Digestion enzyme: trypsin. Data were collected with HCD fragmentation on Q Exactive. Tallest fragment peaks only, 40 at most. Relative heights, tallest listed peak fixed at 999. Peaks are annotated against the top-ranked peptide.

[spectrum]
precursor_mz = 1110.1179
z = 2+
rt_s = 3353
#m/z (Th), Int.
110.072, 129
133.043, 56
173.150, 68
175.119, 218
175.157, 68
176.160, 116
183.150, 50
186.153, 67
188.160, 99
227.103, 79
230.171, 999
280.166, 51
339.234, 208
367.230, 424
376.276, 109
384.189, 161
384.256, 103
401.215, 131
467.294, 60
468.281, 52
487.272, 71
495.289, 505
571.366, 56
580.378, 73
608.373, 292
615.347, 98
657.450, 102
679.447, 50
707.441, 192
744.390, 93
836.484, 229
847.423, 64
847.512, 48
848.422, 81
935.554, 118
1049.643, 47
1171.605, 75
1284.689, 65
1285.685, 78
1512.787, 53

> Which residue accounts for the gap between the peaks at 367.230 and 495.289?
The spacing comes out at 128.059. That corresponds to glutamine (Q), residue mass 128.059.

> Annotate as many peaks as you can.
y1 +R = 175.119, y3 +PE = 401.215, y5 +TL = 615.347, y6 +E = 744.390, y10 = 1171.605, y11 +I = 1284.689, y13 +EV = 1512.787, b1 +[TMT6plex]-H = 367.230, b2 +Q = 495.289, b3 +L = 608.373, b4 +V = 707.441, b5 +E = 836.484, b6 +V = 935.554, y3-NH3 = 384.189, a1 = 339.234, a2 = 467.294, a3 = 580.378, a4 = 679.447, internal PE = 227.103, Imm-H = 110.072, whole tag = 230.171, y11 isotope = 1285.685

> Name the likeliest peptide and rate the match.
[TMT6plex]-HQLVEVIGQLEETLPER - 0.99

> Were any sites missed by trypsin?
None.

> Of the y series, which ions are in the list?
y1, y3, y5, y6, y10, y11 and y13.

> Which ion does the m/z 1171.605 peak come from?
m/z 1171.605 is labelled y10, which refers to the last 10 residues (GQLEETLPER), charge 1+.